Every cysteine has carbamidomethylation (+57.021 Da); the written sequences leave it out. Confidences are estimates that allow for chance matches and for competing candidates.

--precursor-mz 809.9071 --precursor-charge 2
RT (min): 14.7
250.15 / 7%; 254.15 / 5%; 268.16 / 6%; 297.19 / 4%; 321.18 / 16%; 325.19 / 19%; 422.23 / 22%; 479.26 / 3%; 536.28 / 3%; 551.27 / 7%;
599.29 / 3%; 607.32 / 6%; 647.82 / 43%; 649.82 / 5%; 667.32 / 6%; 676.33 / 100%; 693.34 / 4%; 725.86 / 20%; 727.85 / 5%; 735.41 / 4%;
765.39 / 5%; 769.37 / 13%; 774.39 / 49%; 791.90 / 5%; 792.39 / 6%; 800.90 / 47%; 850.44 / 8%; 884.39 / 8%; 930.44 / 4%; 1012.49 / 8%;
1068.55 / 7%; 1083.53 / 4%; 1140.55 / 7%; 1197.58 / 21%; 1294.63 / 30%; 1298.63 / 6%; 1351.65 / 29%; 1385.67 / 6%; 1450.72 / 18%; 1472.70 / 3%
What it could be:
1) APVGPGGAKDAFETSSK: very strong
Modifications: none; Calculated monoisotopic mass: 1617.7999 Da; Mass error: -0.1 ppm; Bonds covered: 14 of 16; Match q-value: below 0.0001; Protein match: Uncharacterized protein (MXAN_2454, Q1D9J9); Residues: 134-150; Species: Myxococcus xanthus; Residues whose order the peaks leave open: P5-G6, A11-F12
Peak labels: 321.18 -> y3, 422.23 -> y4, 551.27 -> y5, 769.37 -> y7, 884.39 -> y8, 1012.49 -> y9, 1083.53 -> y10, 1140.55 -> y11, 1294.63 -> y13, 647.82 -> y13^2, 1351.65 -> y14, 676.33 -> y14^2, 1450.72 -> y15, 725.86 -> y15^2, 774.39 -> y16^2, 268.16 -> b3, 325.19 -> b4, 479.26 -> b6, 536.28 -> b7, 607.32 -> b8, 735.41 -> b9, 850.44 -> b10, 1068.55 -> b12, 1197.58 -> b13, 599.29 -> b13^2, 1298.63 -> b14, 649.82 -> b14^2, 1385.67 -> b15, 693.34 -> b15^2, 1472.70 -> b16, 667.32 -> y14-H2O^2, 765.39 -> y16-H2O^2, 250.15 -> b3-H2O, 727.85 -> b16-H2O^2, 297.19 -> a4, 800.90 -> parent-H2O^2, 254.15 -> int. PVG

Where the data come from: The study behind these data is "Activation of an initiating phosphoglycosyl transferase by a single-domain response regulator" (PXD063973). Sample source (organism): Myxococcus xanthus DK 1622. Sample details: strain: DK1622 background; material: cells. The digest was prepared with trypsin. The fragmentation method was HCD, and the measurements were made on Orbitrap Exploris 480.